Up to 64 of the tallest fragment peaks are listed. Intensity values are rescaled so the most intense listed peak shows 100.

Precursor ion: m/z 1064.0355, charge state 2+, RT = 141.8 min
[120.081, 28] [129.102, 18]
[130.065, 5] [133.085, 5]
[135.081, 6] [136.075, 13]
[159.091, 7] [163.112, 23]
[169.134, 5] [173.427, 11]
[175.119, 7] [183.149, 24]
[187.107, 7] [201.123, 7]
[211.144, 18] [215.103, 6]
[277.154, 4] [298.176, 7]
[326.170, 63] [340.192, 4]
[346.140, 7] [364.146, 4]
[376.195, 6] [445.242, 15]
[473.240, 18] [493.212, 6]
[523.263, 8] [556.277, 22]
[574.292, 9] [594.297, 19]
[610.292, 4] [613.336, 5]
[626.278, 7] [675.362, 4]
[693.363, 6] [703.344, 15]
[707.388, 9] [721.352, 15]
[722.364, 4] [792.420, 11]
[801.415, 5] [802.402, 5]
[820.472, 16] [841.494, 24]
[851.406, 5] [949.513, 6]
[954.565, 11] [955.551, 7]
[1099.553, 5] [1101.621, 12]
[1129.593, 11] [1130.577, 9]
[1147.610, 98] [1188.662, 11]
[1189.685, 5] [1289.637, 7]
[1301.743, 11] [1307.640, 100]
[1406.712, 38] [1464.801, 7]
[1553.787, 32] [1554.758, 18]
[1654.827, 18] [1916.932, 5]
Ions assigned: {"120.081": "imm F", "175.119": "y1", "183.149": "a2", "211.144": "b2", "298.176": "a3", "326.170": "b3", "376.195": "y3", "445.242": "a4", "473.240": "b4", "523.263": "y4", "556.277": "b5-18", "574.292": "b5", "594.297": "y5", "693.363": "a6", "703.344": "b6-18", "707.388": "y6", "721.352": "b6", "820.472": "y7", "949.513": "y8", "1129.593": "y10-18", "1130.577": "y10-17", "1147.610": "y10", "1289.637": "y11-18", "1307.640": "y11", "1406.712": "y12", "1553.787": "y13", "1654.827": "y14", "1916.932": "y16"}
Candidate: PLDFTFVC[+57.0215]PTEIIAFSNR - confident
Modifications: carbamidomethylation on C8
Elemental formula: C98H147N23O28S
Explained intensity: 68%
Cleavages seen: 14 of 17
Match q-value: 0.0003
Protein: Peroxiredoxin-2 (PRDX2, P32119)
Observed mass: 2126.056 Da
Stretches of unproven order: P1-L2, P9-T10, S16-N17

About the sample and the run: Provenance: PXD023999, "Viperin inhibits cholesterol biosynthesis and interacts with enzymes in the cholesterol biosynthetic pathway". Species of origin: Homo sapiens. Recorded for this sample: strain: HEK293T; material: cells; genotype: 3x-FLAG-viperin overexpression; treatment: anti-FLAG pull-down; extract: anti-FLAG immunoprecipitation. For digestion, trypsin was used. Instrument and fragmentation method: Orbitrap Fusion, HCD.